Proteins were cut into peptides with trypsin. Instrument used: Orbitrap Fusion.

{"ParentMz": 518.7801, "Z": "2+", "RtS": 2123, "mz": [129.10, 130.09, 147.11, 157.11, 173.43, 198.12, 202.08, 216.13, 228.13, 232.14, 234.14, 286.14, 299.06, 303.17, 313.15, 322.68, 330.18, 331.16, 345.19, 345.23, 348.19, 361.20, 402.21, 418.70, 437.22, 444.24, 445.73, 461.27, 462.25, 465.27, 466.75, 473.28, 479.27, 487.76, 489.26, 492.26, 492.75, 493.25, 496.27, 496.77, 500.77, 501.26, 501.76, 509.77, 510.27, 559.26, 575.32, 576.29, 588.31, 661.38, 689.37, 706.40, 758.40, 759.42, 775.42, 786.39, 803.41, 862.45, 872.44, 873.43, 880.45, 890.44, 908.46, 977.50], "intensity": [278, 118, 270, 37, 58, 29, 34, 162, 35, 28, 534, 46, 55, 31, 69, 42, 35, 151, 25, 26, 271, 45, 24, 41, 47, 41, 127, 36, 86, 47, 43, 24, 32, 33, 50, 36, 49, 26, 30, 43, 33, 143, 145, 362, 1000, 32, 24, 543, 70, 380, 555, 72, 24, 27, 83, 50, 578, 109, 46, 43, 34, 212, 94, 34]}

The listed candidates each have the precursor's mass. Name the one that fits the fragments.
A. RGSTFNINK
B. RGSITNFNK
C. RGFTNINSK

C. Matched b and y fragment ions: 5 for A, 4 for B and 14 for C.

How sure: 99%
Fragment matches: 510.27: prec-NH3++, 803.41: b7+, 689.37: b6+, 576.29: b5+, 234.14: y2+, 661.38: a6+, 509.77: prec-H2O++, 129.10: y1-H2O+, 348.19: y3+, 147.11: y1+, 890.44: b8+, 216.13: y2-H2O+, 331.16: y3-NH3+, 445.73: b8++, 130.09: y1-NH3+, 862.45: a8+, 462.25: b4+, 775.42: a7+, 786.39: b7-NH3+, 437.22: b8-NH3++, 872.44: b8-H2O+, 361.20: b3+, 873.43: b8-NH3+, 461.27: y4+, 228.13: NI internal, 330.18: y3-H2O+, 202.08: NS internal, 880.45: y8+, 559.26: b5-NH3+, 345.19: b6++, 402.21: b7++